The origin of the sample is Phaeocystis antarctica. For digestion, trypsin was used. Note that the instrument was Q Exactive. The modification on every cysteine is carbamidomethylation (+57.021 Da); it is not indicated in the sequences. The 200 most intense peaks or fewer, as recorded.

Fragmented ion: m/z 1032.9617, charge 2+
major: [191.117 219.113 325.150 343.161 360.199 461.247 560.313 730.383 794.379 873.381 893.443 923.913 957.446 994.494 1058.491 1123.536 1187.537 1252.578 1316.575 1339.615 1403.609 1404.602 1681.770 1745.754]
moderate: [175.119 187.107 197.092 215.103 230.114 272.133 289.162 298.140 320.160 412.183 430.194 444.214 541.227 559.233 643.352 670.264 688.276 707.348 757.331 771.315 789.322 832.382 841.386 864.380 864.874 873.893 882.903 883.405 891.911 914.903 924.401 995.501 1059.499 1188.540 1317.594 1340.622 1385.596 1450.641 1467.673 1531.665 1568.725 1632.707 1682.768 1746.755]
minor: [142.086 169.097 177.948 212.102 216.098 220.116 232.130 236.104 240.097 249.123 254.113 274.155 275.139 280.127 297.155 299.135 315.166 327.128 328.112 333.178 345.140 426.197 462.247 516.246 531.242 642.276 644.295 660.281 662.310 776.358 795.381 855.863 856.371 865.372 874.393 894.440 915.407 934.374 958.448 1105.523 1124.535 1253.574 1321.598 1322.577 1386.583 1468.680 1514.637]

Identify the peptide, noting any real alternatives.
1) AFTP(+15.99)TQSEETYSM(+15.99)VTANR | highly likely, 90%

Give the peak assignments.
| m/z | ion |
|---|---|
| 175.12 | y(1) |
| 187.11 | TP(+15.99)-CO internal |
| 191.12 | a(2) |
| 197.09 | TP(+15.99)-H2O internal |
| 212.10 | TQ-H2O internal |
| 215.10 | TP(+15.99) internal |
| 216.10 | QS internal |
| 219.11 | b(2) |
| 220.12 | b(2) isotope |
| 230.11 | TQ internal |
| 249.12 | FT internal |
| 272.13 | y(2)-NH3 |
| 289.16 | y(2) |
| 320.16 | b(3) |
| 325.15 | P(+15.99)TQ-H2O internal |
| 327.13 | QSE-H2O internal |
| 343.16 | P(+15.99)TQ internal |
| 345.14 | QSE internal |
| 360.20 | y(3) |
| 430.19 | P(+15.99)TQS internal |
| 444.21 | y(4)-NH3 |
| 461.25 | y(4) |
| 462.25 | y(4) isotope |
| 516.25 | b(5)-H2O |
| 559.23 | P(+15.99)TQSE internal |
| 560.31 | y(5) |
| 643.35 | y(6)-CH4SO |
| 644.30 | b(6)-H2O |
| 662.31 | b(6) |
| 688.28 | P(+15.99)TQSEE internal |
| 707.35 | y(6) |
| 730.38 | y(7)-CH4SO |
| 757.33 | y(13)-H2O++ |
| 794.38 | y(7) |
| 795.38 | y(7) isotope |
| 841.39 | y(15)-CH4SO++ |
| 864.38 | y(15)-H2O++ |
| 864.87 | y(15)-H2O++ isotope |
| 865.37 | y(15)-H2O++ 2nd isotope |
| 873.38 | y(15)++ |
| 891.91 | y(16)-CH4SO++ |
| 893.44 | y(8)-CH4SO |
| 894.44 | y(8)-CH4SO isotope |
| 914.90 | y(16)-H2O++ |
| 915.41 | y(16)-H2O++ isotope |
| 923.91 | y(16)++ |
| 957.45 | y(8) |
| 958.45 | y(8) isotope |
| 994.49 | y(9)-CH4SO |
| 995.50 | y(9)-CH4SO isotope |
| 1058.49 | y(9) |
| 1059.50 | y(9) isotope |
| 1123.54 | y(10)-CH4SO |
| 1124.54 | y(10)-CH4SO isotope |
| 1187.54 | y(10) |
| 1188.54 | y(10) isotope |
| 1252.58 | y(11)-CH4SO |
| 1253.57 | y(11)-CH4SO isotope |
| 1316.58 | y(11) |
| 1339.62 | y(12)-CH4SO |
| 1340.62 | y(12)-CH4SO isotope |
| 1385.60 | y(12)-H2O |
| 1403.61 | y(12) |
| 1404.60 | y(12) isotope |
| 1467.67 | y(13)-CH4SO |
| 1468.68 | y(13)-CH4SO isotope |
| 1514.64 | y(13)-NH3 |
| 1531.67 | y(13) |
| 1568.73 | y(14)-CH4SO |
| 1632.71 | y(14) |
| 1681.77 | y(15)-CH4SO |
| 1682.77 | y(15)-CH4SO isotope |
| 1745.75 | y(15) |
| 1746.76 | y(15) isotope |

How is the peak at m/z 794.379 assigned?
That peak, m/z 794.379, is y(7): the last 7 residues (SMVTANR), charge 1+.

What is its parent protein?
Photosystem II D2 protein (psbD, G9FIC0), residues 233 to 250.

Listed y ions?
y1, y2, y3, y4, y5, y6, y7, y8, y9, y10, y11, y12, y13, y14, y15 and y16.

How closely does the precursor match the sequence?
Against the calculated m/z of 1032.9626, the error is -0.8 ppm.